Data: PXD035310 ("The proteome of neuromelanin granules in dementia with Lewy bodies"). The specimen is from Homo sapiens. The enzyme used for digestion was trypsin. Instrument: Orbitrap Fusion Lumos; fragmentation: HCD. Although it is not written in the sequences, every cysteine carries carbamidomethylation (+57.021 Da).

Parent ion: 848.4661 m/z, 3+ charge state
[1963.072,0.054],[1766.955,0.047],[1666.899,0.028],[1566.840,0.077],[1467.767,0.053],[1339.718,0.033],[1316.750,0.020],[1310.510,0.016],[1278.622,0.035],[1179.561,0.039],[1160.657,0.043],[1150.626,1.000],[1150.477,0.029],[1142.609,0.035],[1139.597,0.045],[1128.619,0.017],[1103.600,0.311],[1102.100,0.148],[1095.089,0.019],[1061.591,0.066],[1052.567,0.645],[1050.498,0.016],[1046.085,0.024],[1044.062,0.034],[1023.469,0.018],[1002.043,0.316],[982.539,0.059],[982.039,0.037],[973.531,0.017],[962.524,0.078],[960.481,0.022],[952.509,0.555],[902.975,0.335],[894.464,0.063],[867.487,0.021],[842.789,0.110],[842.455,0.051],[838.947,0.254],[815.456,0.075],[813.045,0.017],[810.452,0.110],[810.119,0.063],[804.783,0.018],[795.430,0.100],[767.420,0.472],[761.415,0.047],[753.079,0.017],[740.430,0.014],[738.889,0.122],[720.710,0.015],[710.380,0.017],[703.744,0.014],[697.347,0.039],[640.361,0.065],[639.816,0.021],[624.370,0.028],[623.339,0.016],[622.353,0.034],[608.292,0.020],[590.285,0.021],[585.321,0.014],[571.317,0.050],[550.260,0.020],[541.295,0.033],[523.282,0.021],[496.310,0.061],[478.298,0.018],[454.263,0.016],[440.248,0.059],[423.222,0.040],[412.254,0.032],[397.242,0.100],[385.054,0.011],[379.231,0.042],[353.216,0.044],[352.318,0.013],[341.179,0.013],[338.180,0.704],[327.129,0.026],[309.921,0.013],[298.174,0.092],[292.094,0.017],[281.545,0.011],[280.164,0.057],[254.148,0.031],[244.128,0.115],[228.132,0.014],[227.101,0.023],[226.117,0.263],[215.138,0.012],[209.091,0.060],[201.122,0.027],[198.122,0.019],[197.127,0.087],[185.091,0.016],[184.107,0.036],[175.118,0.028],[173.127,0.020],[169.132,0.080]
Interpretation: DKPVTVVQSIGTEVIGTLRPDYR (prob. 0.99)
Molecular formula: C112H187N31O36
Error: +0.4 ppm
Species: Homo sapiens
Measured neutral mass: 2542.376 Da
Order not fixed by the main ion series: T12-R19
Assignments:
internal PV-CO: 169.132
internal VT-CO: 173.127
y1: 175.118
internal PV: 197.127
internal VT: 201.122
internal TL: 215.138
b2-H2O: 226.117
b2-NH3: 227.101
internal VQ: 228.132
b2: 244.128
internal PVT-H2O: 280.164
internal PVT: 298.174
y2: 338.180
b3: 341.179
internal PVTV: 397.242
a4: 412.254
b4-NH3: 423.222
b4: 440.248
internal PVTVV: 496.310
b5-H2O: 523.282
b5: 541.295
y4: 550.260
b6-H2O: 622.353
b6-NH3: 623.339
internal PVTVVQ: 624.370
b6: 640.361
y12 2+: 710.380
y13 2+: 738.889
y21 3+: 767.420
y14 2+: 795.430
y22 3+: 810.119
y22 3+ isotope: 810.452
y15 2+: 838.947
p-H2O 3+: 842.455
p-NH3 3+: 842.789
b8: 867.487
y16-NH3 2+: 894.464
y16 2+: 902.975
y17 2+: 952.509
y8-NH3: 960.481
y18 2+: 1002.043
y19-NH3 2+: 1044.062
b20 2+: 1046.085
y19 2+: 1052.567
b21-NH3 2+: 1095.089
y20 2+: 1102.100
b21 2+: 1103.600
y21 2+: 1150.626